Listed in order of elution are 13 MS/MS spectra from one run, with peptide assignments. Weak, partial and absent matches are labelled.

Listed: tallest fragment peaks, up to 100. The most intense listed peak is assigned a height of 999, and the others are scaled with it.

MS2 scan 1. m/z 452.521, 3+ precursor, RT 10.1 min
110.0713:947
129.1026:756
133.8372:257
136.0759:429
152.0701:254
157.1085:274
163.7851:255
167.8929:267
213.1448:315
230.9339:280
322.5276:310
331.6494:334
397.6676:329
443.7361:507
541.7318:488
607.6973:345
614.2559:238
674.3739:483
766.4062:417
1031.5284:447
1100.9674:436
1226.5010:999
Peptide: no confident match
Measured neutral mass: 1354.541 Da

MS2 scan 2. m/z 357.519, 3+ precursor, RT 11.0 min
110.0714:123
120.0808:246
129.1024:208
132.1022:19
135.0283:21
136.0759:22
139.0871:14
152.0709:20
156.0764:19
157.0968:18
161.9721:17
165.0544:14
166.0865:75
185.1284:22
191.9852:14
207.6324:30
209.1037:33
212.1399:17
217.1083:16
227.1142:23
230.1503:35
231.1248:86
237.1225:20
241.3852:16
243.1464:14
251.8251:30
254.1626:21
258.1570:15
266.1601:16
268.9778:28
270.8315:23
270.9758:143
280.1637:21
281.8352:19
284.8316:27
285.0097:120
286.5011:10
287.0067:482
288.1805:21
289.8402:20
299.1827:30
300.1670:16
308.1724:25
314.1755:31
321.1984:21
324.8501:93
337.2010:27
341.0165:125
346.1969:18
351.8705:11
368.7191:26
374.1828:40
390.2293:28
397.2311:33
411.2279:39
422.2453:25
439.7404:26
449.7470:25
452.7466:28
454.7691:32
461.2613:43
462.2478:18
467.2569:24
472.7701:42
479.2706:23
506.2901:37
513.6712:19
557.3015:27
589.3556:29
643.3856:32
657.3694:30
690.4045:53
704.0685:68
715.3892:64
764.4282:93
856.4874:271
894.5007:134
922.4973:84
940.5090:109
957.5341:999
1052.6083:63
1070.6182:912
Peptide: unassigned
Measured neutral mass: 1069.535 Da

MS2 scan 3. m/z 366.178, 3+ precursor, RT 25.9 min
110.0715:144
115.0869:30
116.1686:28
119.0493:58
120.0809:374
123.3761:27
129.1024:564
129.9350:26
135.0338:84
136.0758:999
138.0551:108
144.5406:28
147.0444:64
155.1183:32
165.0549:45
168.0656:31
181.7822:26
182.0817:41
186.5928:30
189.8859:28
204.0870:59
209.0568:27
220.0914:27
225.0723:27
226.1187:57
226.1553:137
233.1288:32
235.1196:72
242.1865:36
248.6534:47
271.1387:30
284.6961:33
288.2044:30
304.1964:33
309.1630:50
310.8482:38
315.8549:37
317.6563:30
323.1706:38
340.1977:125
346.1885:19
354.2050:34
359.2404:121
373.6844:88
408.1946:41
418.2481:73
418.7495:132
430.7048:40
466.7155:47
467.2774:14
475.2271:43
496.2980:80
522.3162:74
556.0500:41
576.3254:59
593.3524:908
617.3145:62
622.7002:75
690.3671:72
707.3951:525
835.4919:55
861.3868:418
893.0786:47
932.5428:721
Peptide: no reliable match
Measured neutral mass: 1095.512 Da
Part of the spectrum fits: YPKNPHLRA (3+), giving y3 359.2404, y4 496.2980, y5 593.3524, y6 707.3951, y7 835.4919, y8 932.5428

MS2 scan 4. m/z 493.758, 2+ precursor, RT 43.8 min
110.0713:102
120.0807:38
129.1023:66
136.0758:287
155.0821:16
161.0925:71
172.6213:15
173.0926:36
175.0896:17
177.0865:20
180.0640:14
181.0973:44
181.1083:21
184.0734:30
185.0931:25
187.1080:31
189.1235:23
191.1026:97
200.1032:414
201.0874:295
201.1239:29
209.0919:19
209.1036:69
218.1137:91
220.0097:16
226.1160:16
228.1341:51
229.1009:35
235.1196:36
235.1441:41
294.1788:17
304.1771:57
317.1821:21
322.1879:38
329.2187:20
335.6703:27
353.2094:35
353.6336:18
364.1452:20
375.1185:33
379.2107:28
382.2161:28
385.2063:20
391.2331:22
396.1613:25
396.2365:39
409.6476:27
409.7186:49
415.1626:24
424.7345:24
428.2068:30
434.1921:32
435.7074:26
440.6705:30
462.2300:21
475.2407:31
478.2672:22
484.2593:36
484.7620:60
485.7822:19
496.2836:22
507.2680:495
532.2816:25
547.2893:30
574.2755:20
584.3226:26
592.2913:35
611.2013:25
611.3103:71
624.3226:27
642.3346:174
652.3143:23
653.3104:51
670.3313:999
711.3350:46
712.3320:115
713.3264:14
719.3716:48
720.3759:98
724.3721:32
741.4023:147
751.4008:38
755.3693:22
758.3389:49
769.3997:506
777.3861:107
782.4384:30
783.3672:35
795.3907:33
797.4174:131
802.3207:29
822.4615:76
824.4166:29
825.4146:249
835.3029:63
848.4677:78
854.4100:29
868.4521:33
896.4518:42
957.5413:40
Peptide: HALGQYVQA
Chance of being right: 95%
Mods: none
Theoretical neutral mass: 985.4981 Da
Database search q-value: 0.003
Measured neutral mass: 985.501 Da
Order taken from the database: H1-A2, Q8-A9
Explained peaks:
b6	670.3313
b7	769.3997
b5	507.2680
y2-H2O	200.1032
y2-NH3	201.0874
imm(Y)	136.0758
a6	642.3346
a7	741.4023
imm(H)	110.0713
y2	218.1137
b2	209.1036
b3-H2O	304.1771
b6-NH3	653.3104
int VQ	228.1341
b3	322.1879
b4	379.2107
b6²⁺	335.6703
b6-H2O	652.3143
a2	181.1083
y3	317.1821
b7²⁺	385.2063

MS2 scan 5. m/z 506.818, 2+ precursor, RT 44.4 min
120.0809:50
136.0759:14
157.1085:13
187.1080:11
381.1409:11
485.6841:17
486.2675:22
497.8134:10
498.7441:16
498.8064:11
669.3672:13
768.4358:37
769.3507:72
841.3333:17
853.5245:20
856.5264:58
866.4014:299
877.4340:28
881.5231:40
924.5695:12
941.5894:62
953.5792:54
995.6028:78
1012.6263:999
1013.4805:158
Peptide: RPRSLTGIL
Chance of being right: 80%
Measured neutral mass: 1011.621 Da
Explained peaks:
parent	1012.6263
y8	856.5264
b8	881.5231
b7	768.4358
parent-H2O²⁺	497.8134

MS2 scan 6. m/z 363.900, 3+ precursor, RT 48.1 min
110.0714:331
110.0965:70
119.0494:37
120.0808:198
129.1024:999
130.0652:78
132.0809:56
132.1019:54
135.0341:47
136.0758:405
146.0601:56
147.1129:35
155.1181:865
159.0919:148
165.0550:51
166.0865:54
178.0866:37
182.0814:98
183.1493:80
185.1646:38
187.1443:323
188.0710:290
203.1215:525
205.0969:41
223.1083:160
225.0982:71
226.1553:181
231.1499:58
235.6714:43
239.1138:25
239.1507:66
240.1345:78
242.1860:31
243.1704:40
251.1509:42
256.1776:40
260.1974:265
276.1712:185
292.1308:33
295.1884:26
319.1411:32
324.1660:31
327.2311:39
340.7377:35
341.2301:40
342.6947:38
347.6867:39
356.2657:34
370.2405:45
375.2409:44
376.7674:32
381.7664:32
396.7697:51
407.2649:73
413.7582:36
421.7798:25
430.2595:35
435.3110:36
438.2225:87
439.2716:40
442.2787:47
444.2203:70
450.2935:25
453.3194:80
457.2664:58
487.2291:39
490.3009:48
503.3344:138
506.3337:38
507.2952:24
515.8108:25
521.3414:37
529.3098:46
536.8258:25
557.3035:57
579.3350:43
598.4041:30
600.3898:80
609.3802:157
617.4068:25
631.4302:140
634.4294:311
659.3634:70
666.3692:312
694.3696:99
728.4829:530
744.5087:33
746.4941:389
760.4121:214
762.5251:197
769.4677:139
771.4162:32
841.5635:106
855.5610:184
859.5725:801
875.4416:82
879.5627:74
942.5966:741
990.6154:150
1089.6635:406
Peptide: VMPKKVFKI
Chance of being right: 99%
Mods: none
Theoretical neutral mass: 1088.6780 Da
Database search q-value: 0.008
Measured neutral mass: 1088.678 Da
Order taken from the database: none
Explained peaks:
y7	859.5725
int PKKVFK	728.4829
a2	203.1215
y5	634.4294
y2	260.1974
imm(F)	120.0808
y6	762.5251
y8	990.6154
int KKVF	503.3344
int PKKVF	600.3898
int PKKV	453.3194
y3	407.2649
y1	132.1019
int KVF	375.2409
y2-NH3	243.1704
y4	506.3337
int KKV	356.2657
y6²⁺	381.7664
y2-H2O	242.1860
y5-NH3	617.4068
y7-NH3²⁺	421.7798

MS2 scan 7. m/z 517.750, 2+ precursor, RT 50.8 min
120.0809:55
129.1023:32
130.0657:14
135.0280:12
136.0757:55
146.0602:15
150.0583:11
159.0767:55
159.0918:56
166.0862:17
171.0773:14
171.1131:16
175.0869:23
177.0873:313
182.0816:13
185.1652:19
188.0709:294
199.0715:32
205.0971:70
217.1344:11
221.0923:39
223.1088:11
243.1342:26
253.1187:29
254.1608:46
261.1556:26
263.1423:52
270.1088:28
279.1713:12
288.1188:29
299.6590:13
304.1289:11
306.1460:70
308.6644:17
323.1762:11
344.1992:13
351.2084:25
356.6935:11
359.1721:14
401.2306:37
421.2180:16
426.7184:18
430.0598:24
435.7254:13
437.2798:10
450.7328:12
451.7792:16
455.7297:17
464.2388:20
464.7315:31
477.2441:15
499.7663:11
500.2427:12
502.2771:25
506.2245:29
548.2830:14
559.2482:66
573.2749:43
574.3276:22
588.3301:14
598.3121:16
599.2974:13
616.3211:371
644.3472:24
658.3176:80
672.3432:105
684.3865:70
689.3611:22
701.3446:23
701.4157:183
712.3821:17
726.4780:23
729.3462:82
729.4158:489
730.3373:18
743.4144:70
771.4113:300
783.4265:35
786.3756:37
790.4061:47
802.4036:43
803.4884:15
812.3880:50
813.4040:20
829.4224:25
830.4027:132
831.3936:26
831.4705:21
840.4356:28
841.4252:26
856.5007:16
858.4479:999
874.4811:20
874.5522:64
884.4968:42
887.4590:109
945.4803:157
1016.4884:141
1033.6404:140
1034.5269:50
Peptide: SAREDVATW
Chance of being right: 90%
Mods: none
Theoretical neutral mass: 1033.4829 Da
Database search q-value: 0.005
Measured neutral mass: 1033.485 Da
Order taken from the database: S1-A2, R3-D5
Explained peaks:
b8	830.4027
b6	658.3176
y1	205.0971
y2	306.1460
b5	559.2482
imm(W)	159.0918
b2	159.0767
b8-H2O	812.3880
a8	802.4036
y3-H2O	359.1721

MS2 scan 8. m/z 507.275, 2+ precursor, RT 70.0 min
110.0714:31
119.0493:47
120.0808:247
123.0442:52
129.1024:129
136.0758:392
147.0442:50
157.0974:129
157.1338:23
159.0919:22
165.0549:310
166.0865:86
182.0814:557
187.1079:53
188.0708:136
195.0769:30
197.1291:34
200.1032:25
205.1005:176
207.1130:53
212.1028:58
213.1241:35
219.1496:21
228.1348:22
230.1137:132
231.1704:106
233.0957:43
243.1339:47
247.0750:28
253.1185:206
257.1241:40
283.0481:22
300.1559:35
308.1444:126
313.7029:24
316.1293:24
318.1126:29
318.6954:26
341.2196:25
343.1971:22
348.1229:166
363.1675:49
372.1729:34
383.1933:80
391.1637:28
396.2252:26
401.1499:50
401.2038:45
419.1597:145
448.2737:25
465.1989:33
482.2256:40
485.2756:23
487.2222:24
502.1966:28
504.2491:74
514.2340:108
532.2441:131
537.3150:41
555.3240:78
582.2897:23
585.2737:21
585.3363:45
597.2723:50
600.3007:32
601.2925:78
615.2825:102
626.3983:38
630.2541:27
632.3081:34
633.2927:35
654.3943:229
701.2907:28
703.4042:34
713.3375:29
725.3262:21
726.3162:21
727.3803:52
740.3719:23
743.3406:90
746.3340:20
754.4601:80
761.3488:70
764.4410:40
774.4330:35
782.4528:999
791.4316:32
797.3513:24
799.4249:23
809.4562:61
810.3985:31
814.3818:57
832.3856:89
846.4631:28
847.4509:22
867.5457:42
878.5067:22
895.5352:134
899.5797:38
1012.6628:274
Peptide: no confident match
Measured neutral mass: 1012.535 Da
Part of the spectrum fits: TMDALTQAY (2+), giving y1 182.0814, b2 233.0957, y2 253.1185, b3 348.1229, b4 419.1597, y4 482.2256, b5 532.2441, b6 633.2927, b7 761.3488, b8 832.3856

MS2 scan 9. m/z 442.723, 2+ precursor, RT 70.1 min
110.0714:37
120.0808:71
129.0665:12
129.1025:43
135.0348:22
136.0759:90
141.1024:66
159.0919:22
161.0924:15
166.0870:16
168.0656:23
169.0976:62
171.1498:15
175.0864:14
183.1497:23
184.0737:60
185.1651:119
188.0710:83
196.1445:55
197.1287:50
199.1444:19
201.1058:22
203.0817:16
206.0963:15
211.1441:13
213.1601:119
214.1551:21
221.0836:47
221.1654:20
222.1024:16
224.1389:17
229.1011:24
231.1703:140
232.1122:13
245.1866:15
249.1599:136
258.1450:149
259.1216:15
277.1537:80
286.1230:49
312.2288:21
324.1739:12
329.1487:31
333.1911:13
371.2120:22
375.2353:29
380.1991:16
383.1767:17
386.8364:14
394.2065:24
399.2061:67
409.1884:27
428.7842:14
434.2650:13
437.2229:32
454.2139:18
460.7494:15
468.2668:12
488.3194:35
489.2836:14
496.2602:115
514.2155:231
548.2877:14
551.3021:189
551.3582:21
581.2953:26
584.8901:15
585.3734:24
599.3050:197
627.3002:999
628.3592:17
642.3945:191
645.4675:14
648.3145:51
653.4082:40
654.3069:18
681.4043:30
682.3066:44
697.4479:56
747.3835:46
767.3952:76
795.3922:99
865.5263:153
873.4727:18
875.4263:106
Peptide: IPMGPMPAA
Chance of being right: 90%
Mods: none
Theoretical neutral mass: 883.4296 Da
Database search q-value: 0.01
Measured neutral mass: 883.431 Da
Order taken from the database: I1-P2, M3-G4
Explained peaks:
b6	627.3002
int PMGPM	514.2155
a6	599.3050
y3	258.1450
b5	496.2602
b8	795.3922
a8	767.3952
b4	399.2061
int PMG	286.1230
a2	183.1497
a4	371.2120
int PMGP	383.1767
y2	161.0924
b2	211.1441
a5	468.2668
b3-H2O	324.1739

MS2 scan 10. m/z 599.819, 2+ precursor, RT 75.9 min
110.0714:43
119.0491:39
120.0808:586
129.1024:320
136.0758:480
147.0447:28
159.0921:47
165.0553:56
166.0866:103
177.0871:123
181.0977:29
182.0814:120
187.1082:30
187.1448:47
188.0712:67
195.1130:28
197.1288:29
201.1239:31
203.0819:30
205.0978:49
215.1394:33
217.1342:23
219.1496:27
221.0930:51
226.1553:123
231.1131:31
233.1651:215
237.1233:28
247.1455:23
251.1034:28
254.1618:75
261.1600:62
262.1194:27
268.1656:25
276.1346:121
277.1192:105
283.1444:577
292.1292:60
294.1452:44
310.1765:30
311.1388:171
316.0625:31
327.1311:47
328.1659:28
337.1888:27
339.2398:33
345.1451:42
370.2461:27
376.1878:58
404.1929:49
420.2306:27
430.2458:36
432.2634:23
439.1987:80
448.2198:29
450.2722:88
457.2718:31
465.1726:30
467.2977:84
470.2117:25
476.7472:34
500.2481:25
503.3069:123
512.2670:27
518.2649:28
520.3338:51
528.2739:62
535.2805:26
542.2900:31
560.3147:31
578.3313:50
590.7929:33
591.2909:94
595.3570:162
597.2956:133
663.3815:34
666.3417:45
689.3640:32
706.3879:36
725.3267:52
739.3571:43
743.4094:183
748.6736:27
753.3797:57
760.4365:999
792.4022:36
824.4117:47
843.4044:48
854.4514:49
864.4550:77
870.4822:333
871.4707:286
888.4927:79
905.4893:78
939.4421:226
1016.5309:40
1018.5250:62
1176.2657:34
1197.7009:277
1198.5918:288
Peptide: FYQPKIQQF
Chance of being right: 95%
Mods: none
Theoretical neutral mass: 1197.6182 Da
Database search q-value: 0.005
Measured neutral mass: 1197.623 Da
Order taken from the database: F1-Y2, K5-Q7
Explained peaks:
y6	760.4365
imm(F)	120.0808
a2	283.1444
imm(Y)	136.0758
y7-NH3	871.4707
y6-NH3	743.4094
b2	311.1388
int PKIQQ	595.3570
int PK	226.1553
y2-H2O	276.1346
y2-NH3	277.1192
y1	166.0866
int QPKI	467.2977
b3	439.1987
y7	888.4927
b7	905.4893
int YQ	292.1292
y3-H2O	404.1929
y2	294.1452
b8-NH3	1016.5309
y5	663.3815
int PKI	339.2398
y4-NH3	518.2649
int KIQ	370.2461
Further peaks fit a co-eluting peptide: FLDASGAKLDY (2+), giving y1 182.0814, b2 261.1600, b3 376.1878, y6 666.3417, y7 753.3797, y8 824.4117, y9 939.4421, b10 1018.5250

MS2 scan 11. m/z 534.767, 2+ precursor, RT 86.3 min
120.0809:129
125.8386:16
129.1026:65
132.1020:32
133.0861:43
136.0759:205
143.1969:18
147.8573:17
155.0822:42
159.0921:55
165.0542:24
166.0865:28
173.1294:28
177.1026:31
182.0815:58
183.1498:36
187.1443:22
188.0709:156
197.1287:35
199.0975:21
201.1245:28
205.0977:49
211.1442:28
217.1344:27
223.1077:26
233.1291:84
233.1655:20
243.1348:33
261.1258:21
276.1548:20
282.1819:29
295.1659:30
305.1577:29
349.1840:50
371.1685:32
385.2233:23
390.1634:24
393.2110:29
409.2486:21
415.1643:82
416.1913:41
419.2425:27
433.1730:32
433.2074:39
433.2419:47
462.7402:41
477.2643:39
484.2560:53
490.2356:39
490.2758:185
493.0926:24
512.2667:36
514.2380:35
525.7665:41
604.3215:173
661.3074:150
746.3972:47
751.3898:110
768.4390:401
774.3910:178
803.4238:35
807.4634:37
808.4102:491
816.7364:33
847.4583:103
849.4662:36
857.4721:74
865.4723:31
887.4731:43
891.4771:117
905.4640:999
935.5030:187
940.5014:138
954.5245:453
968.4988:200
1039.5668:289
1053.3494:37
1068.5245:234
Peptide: YPGFNPFRA
Chance of being right: 98%
Mods: none
Theoretical neutral mass: 1067.5189 Da
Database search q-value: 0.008
Measured neutral mass: 1067.519 Da
Order taken from the database: P6-A9
Explained peaks:
y8	905.4640
y7	808.4102
parent	1068.5245
imm(Y)	136.0759
y4	490.2758
y5	604.3215
imm(F)	120.0809
y6	751.3898
a2	233.1291
parent-H2O²⁺	525.7665
int PGFN	416.1913
b2	261.1258

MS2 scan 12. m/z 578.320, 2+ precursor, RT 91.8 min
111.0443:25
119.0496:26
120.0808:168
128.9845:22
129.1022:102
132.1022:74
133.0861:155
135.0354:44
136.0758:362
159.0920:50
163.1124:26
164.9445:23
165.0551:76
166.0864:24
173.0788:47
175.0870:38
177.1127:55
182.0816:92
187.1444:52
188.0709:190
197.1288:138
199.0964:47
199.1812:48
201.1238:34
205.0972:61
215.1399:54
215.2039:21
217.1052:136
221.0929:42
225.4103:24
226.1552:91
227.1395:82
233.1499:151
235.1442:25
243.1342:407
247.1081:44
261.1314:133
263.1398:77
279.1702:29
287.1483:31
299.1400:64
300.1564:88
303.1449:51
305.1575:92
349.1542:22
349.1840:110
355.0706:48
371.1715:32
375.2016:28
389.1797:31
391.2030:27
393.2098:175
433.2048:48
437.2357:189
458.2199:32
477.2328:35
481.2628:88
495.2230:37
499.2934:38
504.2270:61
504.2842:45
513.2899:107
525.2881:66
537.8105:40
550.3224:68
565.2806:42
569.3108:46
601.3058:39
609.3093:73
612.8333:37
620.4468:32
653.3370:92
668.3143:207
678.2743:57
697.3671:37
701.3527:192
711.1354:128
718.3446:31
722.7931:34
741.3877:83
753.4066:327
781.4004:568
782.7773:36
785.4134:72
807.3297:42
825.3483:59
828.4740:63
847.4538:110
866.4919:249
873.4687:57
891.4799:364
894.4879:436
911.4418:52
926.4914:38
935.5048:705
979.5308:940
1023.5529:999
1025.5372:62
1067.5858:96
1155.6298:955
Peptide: unidentified
Measured neutral mass: 1154.625 Da

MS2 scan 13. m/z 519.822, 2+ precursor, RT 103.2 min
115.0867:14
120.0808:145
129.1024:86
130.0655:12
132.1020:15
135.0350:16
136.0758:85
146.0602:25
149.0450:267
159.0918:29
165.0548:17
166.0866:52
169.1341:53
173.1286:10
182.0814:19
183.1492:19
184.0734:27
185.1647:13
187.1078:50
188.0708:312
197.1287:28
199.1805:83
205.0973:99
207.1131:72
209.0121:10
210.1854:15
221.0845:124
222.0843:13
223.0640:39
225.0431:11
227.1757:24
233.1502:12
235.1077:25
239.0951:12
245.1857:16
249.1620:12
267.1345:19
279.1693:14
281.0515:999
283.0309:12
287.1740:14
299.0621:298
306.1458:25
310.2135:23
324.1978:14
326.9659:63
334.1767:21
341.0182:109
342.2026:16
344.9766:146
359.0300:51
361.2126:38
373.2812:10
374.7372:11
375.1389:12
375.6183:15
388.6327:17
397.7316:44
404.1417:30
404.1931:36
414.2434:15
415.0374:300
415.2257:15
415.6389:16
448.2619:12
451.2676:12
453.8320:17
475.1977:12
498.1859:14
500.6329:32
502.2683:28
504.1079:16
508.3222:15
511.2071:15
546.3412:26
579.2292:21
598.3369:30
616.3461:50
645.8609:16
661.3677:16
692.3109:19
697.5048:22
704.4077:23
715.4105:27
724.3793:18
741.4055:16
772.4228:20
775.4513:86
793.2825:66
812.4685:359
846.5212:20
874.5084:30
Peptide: LLPVLVHTF
Chance of being right: 90%
Mods: none
Theoretical neutral mass: 1037.6274 Da
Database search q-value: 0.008
Measured neutral mass: 1037.629 Da
Order taken from the database: L5-V6
Explained peaks:
y7	812.4685
imm(F)	120.0808
a2	199.1805
y1	166.0866
y5	616.3461
y7-H2O²⁺	397.7316
y3	404.1931
y5-H2O	598.3369
y6	715.4105
b2	227.1757
y2	267.1345

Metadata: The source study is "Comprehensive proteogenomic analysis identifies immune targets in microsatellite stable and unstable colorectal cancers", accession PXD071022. The sample under study is from Homo sapiens. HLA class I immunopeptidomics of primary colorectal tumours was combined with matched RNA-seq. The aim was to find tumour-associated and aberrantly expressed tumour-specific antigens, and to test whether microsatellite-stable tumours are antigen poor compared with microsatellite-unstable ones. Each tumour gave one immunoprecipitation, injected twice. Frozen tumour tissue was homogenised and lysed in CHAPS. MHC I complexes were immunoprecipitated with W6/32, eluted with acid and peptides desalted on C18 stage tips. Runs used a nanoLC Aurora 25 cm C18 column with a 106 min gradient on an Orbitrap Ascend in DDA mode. Sample details: material: primary tumor tissue (colon); clinical group: colorectal adenocarcinoma; extract: HLA class I peptides (W6/32 immunoprecipitation). The workflow contained no protease digestion step. Spectrometer: Orbitrap Ascend.